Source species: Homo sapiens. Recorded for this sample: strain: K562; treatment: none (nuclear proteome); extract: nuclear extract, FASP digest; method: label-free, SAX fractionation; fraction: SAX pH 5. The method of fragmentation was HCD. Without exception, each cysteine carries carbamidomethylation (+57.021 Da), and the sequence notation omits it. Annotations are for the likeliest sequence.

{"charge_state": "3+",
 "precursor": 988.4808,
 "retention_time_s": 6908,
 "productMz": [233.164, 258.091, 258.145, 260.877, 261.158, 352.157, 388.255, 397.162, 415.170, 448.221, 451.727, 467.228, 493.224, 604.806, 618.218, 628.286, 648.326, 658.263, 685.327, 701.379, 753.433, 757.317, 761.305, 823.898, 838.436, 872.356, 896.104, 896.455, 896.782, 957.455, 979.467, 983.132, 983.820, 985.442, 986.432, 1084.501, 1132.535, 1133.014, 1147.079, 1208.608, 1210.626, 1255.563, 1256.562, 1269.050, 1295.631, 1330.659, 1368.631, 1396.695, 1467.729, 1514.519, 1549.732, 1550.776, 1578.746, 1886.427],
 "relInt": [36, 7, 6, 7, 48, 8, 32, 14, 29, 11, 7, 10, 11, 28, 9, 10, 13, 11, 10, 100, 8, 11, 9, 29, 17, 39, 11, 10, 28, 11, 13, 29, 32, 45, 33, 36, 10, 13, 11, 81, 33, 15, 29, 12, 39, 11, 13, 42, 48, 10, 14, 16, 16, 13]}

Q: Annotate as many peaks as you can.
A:
  388.255 y3 +LQK
  701.379 y6 +PTD
  838.436 y7 +H
  1208.608 y10 +PCL
  604.806 y10^2
  1295.631 y11 +S
  648.326 y11^2
  1396.695 y12 +T
  1467.729 y13 +A
  896.104 y24^3
  415.170 b3 +NYH
  658.263 b5 +NE
  757.317 b6 +V
  872.356 b7 +D
  985.442 b8 +I
  493.224 b8^2
  1084.501 b9 +V
  1255.563 b11 +GN
  628.286 b11^2
  1368.631 b12 +I
  258.145 y2-17
  1578.746 y14-17
  397.162 b3-18
  1549.732 b14-18
  258.091 internal PC

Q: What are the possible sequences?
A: NYHNEVDIVGNIQATSPCLHPTDLQK
Confidence in the match: almost certain, 99%
Runners-up: n/a